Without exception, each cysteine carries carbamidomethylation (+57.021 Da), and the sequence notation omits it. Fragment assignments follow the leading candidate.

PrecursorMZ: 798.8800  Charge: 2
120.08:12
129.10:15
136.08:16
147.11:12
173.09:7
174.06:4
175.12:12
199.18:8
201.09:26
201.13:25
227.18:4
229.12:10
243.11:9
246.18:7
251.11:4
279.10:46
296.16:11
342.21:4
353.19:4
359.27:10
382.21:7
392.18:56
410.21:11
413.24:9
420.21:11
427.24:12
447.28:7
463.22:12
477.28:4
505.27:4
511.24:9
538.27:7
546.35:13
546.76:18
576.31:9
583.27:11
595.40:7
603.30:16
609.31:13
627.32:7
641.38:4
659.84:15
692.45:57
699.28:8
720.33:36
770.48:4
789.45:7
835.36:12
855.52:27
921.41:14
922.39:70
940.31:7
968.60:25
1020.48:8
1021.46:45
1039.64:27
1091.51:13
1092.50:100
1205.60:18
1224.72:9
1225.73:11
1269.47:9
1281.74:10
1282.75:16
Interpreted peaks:
- 175.12: y1 +R
- 420.21: y4 +GGM
- 583.27: y5 +Y
- 720.33: y6 +H
- 835.36: y7 +N[Deamidated]
- 922.39: y8 +S
- 1021.46: y9 +V
- 511.24: y9²⁺
- 1092.50: y10 +A
- 546.76: y10²⁺
- 603.30: y11²⁺ +I
- 659.84: y12²⁺ +L
- 279.10: b2 +YD
- 392.18: b3 +L
- 505.27: b4 +I
- 576.31: b5 +A
- 251.11: a2
- 477.28: a4
- 199.18: internal-LI-CO
- 201.13: internal-DL-CO
- 227.18: internal-LI
- 229.12: internal-DL
- 342.21: internal-DLI
- 413.24: internal-DLIA
- 136.08: Imm-Y
Best candidate: YDLIAVSN[Deamidated]HYGGMR
Assignment confidence: 99%
Other possibilities: n/a
Modifications: deamidation on N8
Elemental formula: C70H105N19O22S
Bond coverage: 10 of 13
Species: Homo sapiens
Observed mass: 1595.745 Da
Residues the ladder does not order: Y1-D2, G11-M13

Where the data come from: Taxon: Homo sapiens. Proteins were cut into peptides with trypsin. The fragmentation method was HCD.